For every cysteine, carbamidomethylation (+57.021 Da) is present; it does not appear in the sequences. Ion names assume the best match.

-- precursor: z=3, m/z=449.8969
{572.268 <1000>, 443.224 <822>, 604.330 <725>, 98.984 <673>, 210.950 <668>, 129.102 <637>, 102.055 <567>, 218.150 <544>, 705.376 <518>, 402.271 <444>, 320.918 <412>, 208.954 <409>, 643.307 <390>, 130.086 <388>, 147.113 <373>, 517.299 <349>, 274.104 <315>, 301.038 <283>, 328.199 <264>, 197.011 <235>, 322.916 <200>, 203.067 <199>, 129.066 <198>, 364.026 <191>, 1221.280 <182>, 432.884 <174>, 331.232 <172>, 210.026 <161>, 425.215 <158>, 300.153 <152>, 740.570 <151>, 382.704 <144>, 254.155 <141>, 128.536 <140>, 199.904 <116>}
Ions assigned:
- 147.113: y1 +K
- 218.150: y2 +A
- 331.232: y3 +L
- 402.271: y4 +A
- 517.299: y5 +D
- 604.330: y6 +S
- 705.376: y7 +T
- 328.199: b4
- 443.224: b5 +D
- 572.268: b6 +E
- 643.307: b7 +A
- 129.102: y1-H2O
- 130.086: y1-NH3
- 425.215: b5-H2O
- 129.066: internal GA
- 203.067: internal SD
- 274.104: internal SDA
- 300.153: internal DAL
- 102.055: immonium E
Peptide call: KGAADEATSDALAK, probability 0.99
Modifications: none
Formula: C55H94N16O23
Theoretical neutral mass: 1346.6678 Da
Share of listed intensity explained: 66%
Protein: Uncharacterized protein (CHLRE_13g581600v5, A8HTX7)
Order not shown by the fragments: K1-A4

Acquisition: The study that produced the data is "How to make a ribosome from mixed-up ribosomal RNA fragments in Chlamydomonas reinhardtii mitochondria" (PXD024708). Organism: Chlamydomonas reinhardtii. Digestion: trypsin. The data come from Q Exactive.